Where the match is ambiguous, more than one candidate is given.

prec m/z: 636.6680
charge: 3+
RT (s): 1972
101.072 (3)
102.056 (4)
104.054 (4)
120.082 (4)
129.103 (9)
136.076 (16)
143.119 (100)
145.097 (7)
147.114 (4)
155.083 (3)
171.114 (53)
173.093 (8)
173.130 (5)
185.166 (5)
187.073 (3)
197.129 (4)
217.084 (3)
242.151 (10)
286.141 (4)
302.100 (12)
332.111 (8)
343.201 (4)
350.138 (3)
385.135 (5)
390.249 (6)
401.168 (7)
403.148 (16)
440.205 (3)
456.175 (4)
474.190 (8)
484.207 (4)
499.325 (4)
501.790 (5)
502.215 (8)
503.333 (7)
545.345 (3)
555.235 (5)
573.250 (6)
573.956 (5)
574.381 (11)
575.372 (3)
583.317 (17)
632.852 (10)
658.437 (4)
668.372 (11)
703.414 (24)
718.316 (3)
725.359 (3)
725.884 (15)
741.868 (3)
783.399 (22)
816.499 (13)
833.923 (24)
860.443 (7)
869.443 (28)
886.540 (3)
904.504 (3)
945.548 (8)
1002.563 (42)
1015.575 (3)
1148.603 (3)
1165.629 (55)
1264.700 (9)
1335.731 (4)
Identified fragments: 147.114 [y1+], 390.249 [y3+], 503.333 [y4+], 703.414 [y6+], 816.499 [y7+], 945.548 [y8+], 1002.563 [y9+], 501.790 [y9++], 1165.629 [y10+], 583.317 [y10++], 1264.700 [y11+], 632.852 [y11++], 1335.731 [y12+], 668.372 [y12++], 725.884 [y13++], 783.399 [y14++], 833.923 [y15++], 869.443 [y16++], 171.114 [b2+], 242.151 [b3+], 343.201 [b4+], 573.250 [b6+], 129.103 [y1-H2O+], 1148.603 [y10-NH3+], 860.443 [y16-H2O++], 143.119 [a2+], 145.097 [internal AT-CO], 155.083 [internal AT-H2O], 173.093 [internal AT], 187.073 [internal DA], 217.084 [internal TD], 286.141 [internal DAV], 302.100 [internal DDA], 332.111 [internal TDD], 350.138 [internal YGE], 401.168 [internal DDAV], 403.148 [internal ATDD], 102.056 [Imm-E], 136.076 [Imm-Y]
Assignment: GLATDDAVYGEIEALSRK
Confidence in the match: near certain, 99%
Alternative assignments: -
Mods: none
Molecular formula: C82H134N22O30
Theoretical neutral mass: 1906.9636 Da
Intensity explained: 84%
Bond coverage: 14 of 17
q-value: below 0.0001
Protein match: 3-hydroxybutyryl-CoA dehydrogenase (DEACI_1117, A0A8S0WMD1)
Position in protein: 154-171
Taxon: Acididesulfobacillus acetoxydans
Order not fixed by the main ion series: G1-L2, E13-A14, S16-R17

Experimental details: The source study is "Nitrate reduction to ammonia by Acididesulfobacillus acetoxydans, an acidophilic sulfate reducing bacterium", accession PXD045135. The analysed material came from Acididesulfobacillus acetoxydans. Recorded for this sample: strain: DSM 29876; material: cells; medium: anoxic basal medium with glycerol and yeast extract; time: mid-exponential phase; treatment: nitrate as electron acceptor (20 mM nitrate). The proteins had been digested by trypsin. Peptides were fragmented with HCD and the spectra were recorded on Orbitrap Exploris 480.